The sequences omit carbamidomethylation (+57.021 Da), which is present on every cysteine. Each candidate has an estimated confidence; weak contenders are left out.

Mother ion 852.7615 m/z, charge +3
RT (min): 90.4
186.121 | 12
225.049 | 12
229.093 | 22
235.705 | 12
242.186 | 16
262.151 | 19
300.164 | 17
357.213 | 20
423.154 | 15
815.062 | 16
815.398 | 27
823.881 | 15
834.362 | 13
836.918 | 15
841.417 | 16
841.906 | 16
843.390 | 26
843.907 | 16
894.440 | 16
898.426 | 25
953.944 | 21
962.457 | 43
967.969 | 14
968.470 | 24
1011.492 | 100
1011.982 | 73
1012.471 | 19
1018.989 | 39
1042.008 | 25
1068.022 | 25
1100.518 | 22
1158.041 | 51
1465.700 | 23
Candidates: {"LKDYIQNGNESAIRDLFTSESR": "good, 90%"}
Mods: none
Precursor error: +0.4 ppm
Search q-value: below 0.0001
Measured neutral mass: 2555.263 Da
Order not fixed by the main ion series: G8-E20, S21-R22
Fragment matches: b2 242.186, y2 262.151, b3 357.213, y21+++ 815.062, y21+++ iso1 815.398, y15++ 841.417, y16++ 898.426, y17-NH3++ 953.944, y17++ 962.457, y18++ 1018.989, y19++ 1100.518, y20++ 1158.041

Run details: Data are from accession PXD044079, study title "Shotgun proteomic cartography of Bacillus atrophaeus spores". organism=Bacillus atrophaeus ATCC 9372. The enzyme used for digestion was trypsin. Instrument for these spectra: Q Exactive HF.